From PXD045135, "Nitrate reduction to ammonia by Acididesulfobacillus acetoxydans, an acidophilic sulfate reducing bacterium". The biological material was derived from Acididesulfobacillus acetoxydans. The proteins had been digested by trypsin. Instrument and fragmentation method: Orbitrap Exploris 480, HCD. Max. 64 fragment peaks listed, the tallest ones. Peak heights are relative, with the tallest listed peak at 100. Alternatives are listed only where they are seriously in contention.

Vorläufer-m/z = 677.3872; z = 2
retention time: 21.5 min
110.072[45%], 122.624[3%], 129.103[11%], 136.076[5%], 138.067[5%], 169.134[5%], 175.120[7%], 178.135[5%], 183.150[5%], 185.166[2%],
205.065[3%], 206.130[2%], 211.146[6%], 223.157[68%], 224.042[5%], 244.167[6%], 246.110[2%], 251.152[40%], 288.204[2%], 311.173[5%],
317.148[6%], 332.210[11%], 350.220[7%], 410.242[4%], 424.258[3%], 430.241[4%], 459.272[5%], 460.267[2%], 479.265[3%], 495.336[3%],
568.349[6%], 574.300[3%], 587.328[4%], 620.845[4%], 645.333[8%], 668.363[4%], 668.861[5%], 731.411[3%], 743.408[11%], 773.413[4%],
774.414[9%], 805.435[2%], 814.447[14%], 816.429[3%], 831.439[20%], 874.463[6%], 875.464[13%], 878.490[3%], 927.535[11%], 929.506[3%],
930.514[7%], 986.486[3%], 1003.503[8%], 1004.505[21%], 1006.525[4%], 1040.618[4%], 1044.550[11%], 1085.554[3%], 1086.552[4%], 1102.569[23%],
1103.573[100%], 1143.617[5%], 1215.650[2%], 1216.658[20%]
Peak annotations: 175.120 -> y1, 459.272 -> y4, 574.300 -> y5, 645.333 -> y6, 831.439 -> y8, 930.514 -> y9, 1044.550 -> y10, 1143.617 -> y11, 620.845 -> y12²⁺, 211.146 -> b2, 424.258 -> b4, 183.150 -> a2
Interpretation: LPVNVSVADGQVR (confidence 0.90)
PTMs: none
Molecular formula: C58H100N18O19
Calculated mass: 1352.7412 Da
Precursor mass error: +13.8 ppm
Intensity explained: 13%
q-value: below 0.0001
Protein: Alpha,alpha-trehalose-phosphate synthase [UDP-forming] A (DEACI_1038, A0A8S0Y270)
Precursor neutral mass: 1352.760 Da
Likely also present: HIVETWLNNAR, charge 2, m/z 676.86; its peaks: 251.152 -> b2, 350.220 -> b3, 479.265 -> b4, 587.328 -> y5, 773.413 -> y6, 874.463 -> y7, 1003.503 -> y8, 1102.569 -> y9